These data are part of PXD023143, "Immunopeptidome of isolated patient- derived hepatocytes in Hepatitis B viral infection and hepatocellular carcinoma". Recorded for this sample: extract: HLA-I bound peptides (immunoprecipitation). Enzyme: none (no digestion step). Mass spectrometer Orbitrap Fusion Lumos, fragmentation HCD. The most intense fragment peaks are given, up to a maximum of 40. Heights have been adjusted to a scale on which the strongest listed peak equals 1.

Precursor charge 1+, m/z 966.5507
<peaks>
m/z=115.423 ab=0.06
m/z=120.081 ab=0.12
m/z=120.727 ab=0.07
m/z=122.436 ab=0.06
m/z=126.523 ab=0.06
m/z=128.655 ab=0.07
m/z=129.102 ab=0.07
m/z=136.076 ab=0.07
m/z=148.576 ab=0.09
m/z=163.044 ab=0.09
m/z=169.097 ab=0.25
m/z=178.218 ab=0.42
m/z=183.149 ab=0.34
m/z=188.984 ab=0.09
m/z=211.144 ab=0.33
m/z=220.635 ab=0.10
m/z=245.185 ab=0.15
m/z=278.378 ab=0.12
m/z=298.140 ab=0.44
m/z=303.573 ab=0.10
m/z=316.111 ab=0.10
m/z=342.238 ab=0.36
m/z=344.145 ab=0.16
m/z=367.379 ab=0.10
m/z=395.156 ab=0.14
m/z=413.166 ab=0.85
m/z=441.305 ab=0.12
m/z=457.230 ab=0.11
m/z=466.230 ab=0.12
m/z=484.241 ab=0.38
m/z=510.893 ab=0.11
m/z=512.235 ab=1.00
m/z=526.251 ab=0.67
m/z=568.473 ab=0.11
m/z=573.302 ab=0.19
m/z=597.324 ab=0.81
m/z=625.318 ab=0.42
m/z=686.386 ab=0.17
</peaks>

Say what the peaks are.
y2 at 245.185, y3 at 342.238, y4 at 441.305, b2 at 211.144, b5 at 526.251, b6 at 625.318, a2 at 183.149, a6 at 597.324, int PAE at 298.140, int AED at 316.111, int EDV at 344.145, int PAED at 413.166, int PAEDV at 512.235

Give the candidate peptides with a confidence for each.
IPAEDVPLL
Estimated probability: 95%
Other possibilities: none

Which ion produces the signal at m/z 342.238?
The ion observed at m/z 342.238 is y3. It represents the last 3 residues (PLL), charge 1+.

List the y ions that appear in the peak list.
y2, y3 and y4.